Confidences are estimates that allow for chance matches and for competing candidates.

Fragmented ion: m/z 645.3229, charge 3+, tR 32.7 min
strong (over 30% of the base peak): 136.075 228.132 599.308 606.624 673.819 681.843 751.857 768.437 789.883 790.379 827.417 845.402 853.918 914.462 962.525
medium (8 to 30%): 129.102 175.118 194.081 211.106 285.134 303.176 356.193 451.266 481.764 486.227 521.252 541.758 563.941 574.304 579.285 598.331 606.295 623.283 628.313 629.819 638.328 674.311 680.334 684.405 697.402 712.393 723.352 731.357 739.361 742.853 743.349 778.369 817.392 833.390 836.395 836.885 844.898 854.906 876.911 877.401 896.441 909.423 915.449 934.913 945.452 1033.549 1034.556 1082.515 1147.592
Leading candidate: VQQTDSQNAH[+57.0215]AVFYLR
Est. probability: 90%
Competing matches: none in contention
Modifications: carbamidomethylation on H10
Monoisotopic mass: 1932.9442 Da
Explained intensity: 50%
Backbone bonds with an ion: 13 of 15
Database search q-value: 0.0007
Measured neutral mass: 1932.947 Da
What each peak is:
136.08,Imm-Y
845.40,y14-NH3++
228.13,b2+
790.38,y13++ iso1
789.88,y13++
853.92,y14++
962.53,y7+
681.84,y11++
768.44,y6+
211.11,b2-NH3+
909.42,y15-NH3++
739.36,y12++
175.12,y1+
598.33,y4+
844.90,y14-H2O++
697.40,y5+
1147.59,y9+
574.30,y9++
481.76,y7++
356.19,b3+
629.82,y10-NH3++
451.27,y3+
638.33,y10++
1034.56,y8+ iso1
1033.55,y8+

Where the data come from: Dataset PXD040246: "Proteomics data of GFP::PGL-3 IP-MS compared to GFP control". The biological material was derived from Caenorhabditis elegans. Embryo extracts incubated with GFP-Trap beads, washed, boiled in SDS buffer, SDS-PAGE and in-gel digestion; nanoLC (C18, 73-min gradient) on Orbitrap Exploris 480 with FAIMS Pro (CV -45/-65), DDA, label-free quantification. Sample conditions: material: embryos; treatment: heat stress (26 °C); extract: GFP-Trap immunoprecipitation. Proteolytic enzyme: trypsin. The mass spectrometer used was Orbitrap Exploris 480, with HCD as the fragmentation method.